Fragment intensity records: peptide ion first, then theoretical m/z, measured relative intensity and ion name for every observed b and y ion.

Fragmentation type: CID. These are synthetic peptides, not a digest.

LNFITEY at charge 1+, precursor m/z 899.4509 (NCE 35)
786.367:2.00 y(6)
718.377:100.00 b(6)
672.324:18.99 y(5)
589.334:22.00 b(5)
525.255:7.00 y(4)
488.287:26.00 b(4)
412.171:6.00 y(3)
375.203:41.99 b(3)
311.124:2.00 y(2)

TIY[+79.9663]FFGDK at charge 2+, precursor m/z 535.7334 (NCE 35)
924.354:2.00 b(7)
856.328:100.00 y(6)
752.305:1.00 b(5)
613.298:8.00 y(5)
605.237:1.00 b(4)
485.210:4.00 y(7)(2+)
466.230:2.00 y(4)
458.169:6.00 b(3)
319.161:2.00 y(3)
215.139:12.00 b(2)

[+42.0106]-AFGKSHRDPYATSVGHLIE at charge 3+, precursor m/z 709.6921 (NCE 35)
1186.610:12.90 y(11)
990.508:9.68 b(18)(2+)
941.459:19.35 b(8)
933.966:64.49 b(17)(2+)
926.494:9.68 y(9)
877.424:100.00 b(16)(2+)
855.457:6.45 y(8)
841.418:19.35 y(15)(2+)
808.894:67.72 b(15)(2+)
797.902:6.45 y(14)(2+)
780.384:16.12 b(14)(2+)
754.409:6.45 y(7)
730.849:6.45 b(13)(2+)
687.333:9.68 b(12)(2+)
670.331:3.23 b(6)
667.377:6.45 y(6)
651.322:41.93 y(12)(2+)
636.810:12.90 b(11)(2+)
601.291:9.68 b(10)(2+)
593.809:9.68 y(11)(2+)
568.309:3.23 y(5)
545.282:3.23 y(10)(2+)
471.233:45.16 b(8)(2+)
261.145:6.45 y(2)

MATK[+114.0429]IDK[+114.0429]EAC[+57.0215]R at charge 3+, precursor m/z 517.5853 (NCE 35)
1005.478:1.00 y(7)
777.367:1.00 y(5)
774.381:5.00 b(6)
710.354:48.00 y(10)(2+)
674.836:100.00 y(9)(2+)
659.354:5.00 b(5)
624.312:17.00 y(8)(2+)
608.803:3.00 b(9)(2+)
573.285:4.00 b(8)(2+)
546.270:3.00 b(4)
535.229:13.00 y(4)
508.763:11.00 b(7)(2+)
503.243:16.00 y(7)(2+)
446.701:14.00 y(6)(2+)
406.187:14.00 y(3)
389.187:26.00 y(5)(2+)
335.150:4.00 y(2)
304.133:2.00 b(3)
203.085:6.00 b(2)
175.119:5.00 y(1)

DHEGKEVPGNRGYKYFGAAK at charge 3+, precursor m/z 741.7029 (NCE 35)
1428.738:1.82 y(13)
1038.998:9.09 b(19)(2+)
1004.520:7.28 y(9)
1003.479:9.09 b(18)(2+)
986.008:70.91 y(18)(2+)
967.961:1.82 b(17)(2+)
949.437:1.82 b(9)
939.450:3.64 b(16)(2+)
921.487:100.00 y(17)(2+)
892.416:9.09 b(8)
865.916:1.82 b(15)(2+)
828.928:36.37 y(15)(2+)
795.363:9.09 b(7)
784.435:3.64 y(7)
764.407:36.37 y(14)(2+)
720.337:43.65 b(13)(2+)
714.873:58.21 y(13)(2+)
696.295:5.46 b(6)
666.346:3.64 y(12)(2+)
656.340:7.28 y(6)
638.805:3.64 b(12)(2+)
610.294:3.64 b(11)(2+)
580.814:1.82 y(10)(2+)
567.252:7.28 b(5)
493.277:3.64 y(5)
439.157:3.64 b(4)
382.136:10.91 b(3)
346.208:3.64 y(4)
253.093:14.55 b(2)

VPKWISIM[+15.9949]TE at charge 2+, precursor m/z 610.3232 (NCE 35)
1120.571:5.10 y(9)
1072.586:4.08 b(9)
1023.518:13.27 y(8)
971.538:46.95 b(8)
895.423:18.37 y(7)
824.503:56.10 b(7)
711.419:11.22 b(6)
709.344:9.19 y(6)
624.387:89.79 b(5)
596.260:61.23 y(5)
560.789:100.00 y(9)(2+)
536.797:19.38 b(9)(2+)
512.263:6.12 y(8)(2+)
511.303:16.32 b(4)
509.228:9.19 y(4)
486.273:6.12 b(8)(2+)
412.755:2.04 b(7)(2+)
396.144:35.72 y(3)
356.213:4.08 b(6)(2+)
325.223:10.21 b(3)
249.108:29.59 y(2)
197.128:3.06 b(2)

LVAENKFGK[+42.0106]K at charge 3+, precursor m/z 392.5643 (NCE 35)
531.801:8.00 y(9)(2+)
521.308:1.00 y(4)
482.267:100.00 y(8)(2+)
446.748:2.00 y(7)(2+)
382.227:3.00 y(6)(2+)
374.240:2.00 y(3)
213.160:10.00 b(2)

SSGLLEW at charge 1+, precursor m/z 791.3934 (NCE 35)
617.329:7.00 y(5)
587.304:100.00 b(6)
458.261:33.01 b(5)
447.224:10.00 y(3)
345.177:7.00 b(4)
334.140:3.00 y(2)

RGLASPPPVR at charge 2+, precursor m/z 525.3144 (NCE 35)
893.520:54.98 y(9)
875.510:98.00 b(9)
836.499:18.01 y(8)
776.441:12.00 b(8)
723.415:18.01 y(7)
679.389:11.00 b(7)
652.378:26.00 y(6)
582.336:11.00 b(6)
565.346:64.99 y(5)
485.283:100.00 b(5)
468.293:37.01 y(4)
447.264:12.00 y(9)(2+)
438.259:7.00 b(9)(2+)
398.251:15.00 b(4)
388.724:18.99 b(8)(2+)
371.240:9.00 y(3)
340.198:31.01 b(7)(2+)
327.214:7.00 b(3)
326.692:2.00 y(6)(2+)
291.672:27.00 b(6)(2+)
283.176:35.01 y(5)(2+)
274.187:5.00 y(2)
243.145:1.00 b(5)(2+)
214.130:4.00 b(2)
175.119:66.02 y(1)

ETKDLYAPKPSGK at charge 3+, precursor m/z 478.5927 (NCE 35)
821.404:5.88 b(7)
750.367:5.88 b(6)
684.404:11.77 y(7)
652.864:1.96 y(12)(2+)
644.333:41.19 b(12)(2+)
615.822:3.92 b(11)(2+)
613.367:100.00 y(6)
602.340:45.11 y(11)(2+)
538.293:72.61 y(10)(2+)
516.314:9.81 y(5)
480.779:15.70 y(9)(2+)
459.732:3.92 b(8)(2+)
424.237:9.81 y(8)(2+)
411.206:3.92 b(7)(2+)
388.219:37.26 y(4)
359.193:3.92 b(3)
342.706:27.47 y(7)(2+)
307.187:94.16 y(6)(2+)
291.166:1.96 y(3)
231.098:3.92 b(2)
147.113:1.96 y(1)

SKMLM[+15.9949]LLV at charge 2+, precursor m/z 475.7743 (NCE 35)
833.462:52.98 b(7)
735.414:11.00 y(6)
720.378:21.00 b(6)
607.294:23.00 b(5)
604.374:1.00 y(5)
491.290:10.00 y(4)
460.259:12.00 b(4)
432.258:2.00 y(7)(2+)
417.235:100.00 b(7)(2+)
360.693:7.00 b(6)(2+)
347.175:1.00 b(3)
344.254:12.00 y(3)
231.170:6.00 y(2)
216.134:17.00 b(2)

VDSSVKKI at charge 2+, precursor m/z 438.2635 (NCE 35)
776.451:12.00 y(7)
744.425:16.00 b(7)
661.424:47.00 y(6)
616.330:3.00 b(6)
574.392:9.00 y(5)
488.235:6.00 b(5)
487.360:5.00 y(4)
389.167:11.00 b(4)
388.292:29.00 y(3)
372.716:10.00 b(7)(2+)
331.216:100.00 y(6)(2+)
302.135:4.00 b(3)
287.700:2.00 y(5)(2+)
260.197:10.00 y(2)
215.103:24.00 b(2)
132.102:4.00 y(1)

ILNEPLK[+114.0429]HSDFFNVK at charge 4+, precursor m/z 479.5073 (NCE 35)
787.902:2.00 y(12)(2+)
723.380:24.00 y(11)(2+)
680.398:9.00 b(6)
674.854:2.00 y(10)(2+)
654.361:4.00 y(5)
631.330:1.00 b(10)(2+)
618.312:11.00 y(9)(2+)
601.313:83.01 y(14)(3+)
590.305:3.00 b(14)(3+)
567.314:3.00 b(5)
563.618:100.00 y(13)(3+)
530.301:1.00 b(8)(2+)
525.604:2.00 y(12)(3+)
507.293:3.00 y(4)
497.243:2.00 y(8)(2+)
482.589:1.00 y(11)(3+)
470.261:4.00 b(4)
421.223:3.00 b(10)(3+)
412.544:1.00 y(9)(3+)
360.224:1.00 y(3)
341.218:2.00 b(3)
327.684:1.00 y(5)(2+)
227.175:8.00 b(2)

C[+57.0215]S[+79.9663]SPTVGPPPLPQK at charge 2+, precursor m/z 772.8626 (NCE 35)
1398.612:5.00 b(13)
1217.689:4.00 y(12)
1173.501:17.00 b(11)
1130.657:16.00 y(11)
1060.417:2.00 b(10)
1033.604:1.00 y(10)
963.364:1.00 b(9)
932.556:7.00 y(9)
833.488:100.00 y(8)
776.466:7.00 y(7)
712.237:6.00 b(6)
692.847:3.00 y(13)(2+)
679.414:43.99 y(6)
609.348:7.00 y(12)(2+)
582.361:8.00 y(5)
565.832:13.00 y(11)(2+)
512.121:2.00 b(4)
485.308:6.00 y(4)
415.068:3.00 b(3)
388.737:1.00 y(7)(2+)
372.224:41.99 y(3)
328.036:2.00 b(2)